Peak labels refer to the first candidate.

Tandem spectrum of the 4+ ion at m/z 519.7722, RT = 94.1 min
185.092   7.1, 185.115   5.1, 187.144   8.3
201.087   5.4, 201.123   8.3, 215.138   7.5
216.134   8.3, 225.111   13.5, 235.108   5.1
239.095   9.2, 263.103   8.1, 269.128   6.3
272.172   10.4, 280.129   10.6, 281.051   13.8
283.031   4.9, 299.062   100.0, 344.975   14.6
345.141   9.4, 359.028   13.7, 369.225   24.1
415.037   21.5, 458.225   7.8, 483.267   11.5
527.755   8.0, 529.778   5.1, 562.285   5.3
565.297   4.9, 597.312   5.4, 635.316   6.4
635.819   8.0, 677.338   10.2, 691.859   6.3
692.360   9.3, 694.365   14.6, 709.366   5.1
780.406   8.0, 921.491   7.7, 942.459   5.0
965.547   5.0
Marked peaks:
185.115: y(3)^2+
216.134: b(2)
272.172: y(2)
369.225: y(3)
483.267: y(4)
529.778: y(9)^2+
565.297: y(10)^2+
597.312: y(5)
635.316: b(12)^2+
635.819: b(12)^2+ isotope
677.338: y(6)-17
691.859: b(13)^2+
692.360: b(13)^2+ isotope
694.365: y(6)
921.491: y(8)
Top candidate: SKPSTM[+15.9949]SLVAHNLPNNPPR (99%)
Formula: C88H146N28O28S
Monoisotopic mass: 2075.0582 Da
Precursor mass error: +0.7 ppm
Intensity explained: 31%
Protein: Sulfite reductase, dissimilatory-type, beta subunit (dsrB-1, Q8KE39)
Organism: Chlorobaculum tepidum

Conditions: In terms of species, the sample is from Chlorobaculum tepidum TLS. Recorded for this sample: material: whole cell lysate; time: 20 hours post incubation. Enzyme used for proteolysis: trypsin. Dissociation method: HCD.